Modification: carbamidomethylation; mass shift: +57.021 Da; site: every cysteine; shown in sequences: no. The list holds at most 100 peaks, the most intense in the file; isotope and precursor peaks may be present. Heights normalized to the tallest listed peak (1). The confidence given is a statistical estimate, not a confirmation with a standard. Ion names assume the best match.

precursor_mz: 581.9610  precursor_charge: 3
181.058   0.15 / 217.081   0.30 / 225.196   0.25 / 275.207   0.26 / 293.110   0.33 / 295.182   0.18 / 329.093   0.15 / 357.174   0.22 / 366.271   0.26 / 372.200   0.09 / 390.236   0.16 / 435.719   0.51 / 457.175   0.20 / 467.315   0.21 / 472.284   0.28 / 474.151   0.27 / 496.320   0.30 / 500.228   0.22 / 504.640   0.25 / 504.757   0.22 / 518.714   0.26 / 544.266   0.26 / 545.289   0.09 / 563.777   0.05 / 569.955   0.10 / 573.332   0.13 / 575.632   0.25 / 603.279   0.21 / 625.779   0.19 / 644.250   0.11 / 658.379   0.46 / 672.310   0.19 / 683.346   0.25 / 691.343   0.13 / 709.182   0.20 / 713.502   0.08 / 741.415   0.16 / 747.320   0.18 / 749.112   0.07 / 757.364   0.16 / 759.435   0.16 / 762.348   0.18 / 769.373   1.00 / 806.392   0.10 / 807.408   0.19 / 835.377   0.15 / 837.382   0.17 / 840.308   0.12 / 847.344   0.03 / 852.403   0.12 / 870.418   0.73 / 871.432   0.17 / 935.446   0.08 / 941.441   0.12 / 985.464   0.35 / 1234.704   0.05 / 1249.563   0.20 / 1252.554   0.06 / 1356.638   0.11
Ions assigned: y(2) +KK 275.21; y(3) +D 390.24; y(6) +SYE 769.37; y(7) +T 870.42; y(7)(2+) 435.72; y(8) +D 985.46; y(10) +YT 1249.56; b(3) +(+26)-LLL 366.27; b(5) +EY 658.38; b(6) +T 759.44; y(7)-H2O 852.40; b(6)-H2O 741.42; a(2) 225.20
Call: (+26)-LLLEYTDTSYEDKK
ID confidence: 90%
Explained intensity: 37%
Observed mass: 1742.861 Da
Residues the ladder does not order: L1-L3, S9-E11

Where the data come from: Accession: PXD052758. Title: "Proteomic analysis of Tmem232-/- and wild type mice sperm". The origin of the sample is Mus musculus. The protease here was trypsin. Mass spectrometer: timsTOF Pro. Processing: isotope clusters collapsed and converted to charge 1; other peaks left as measured.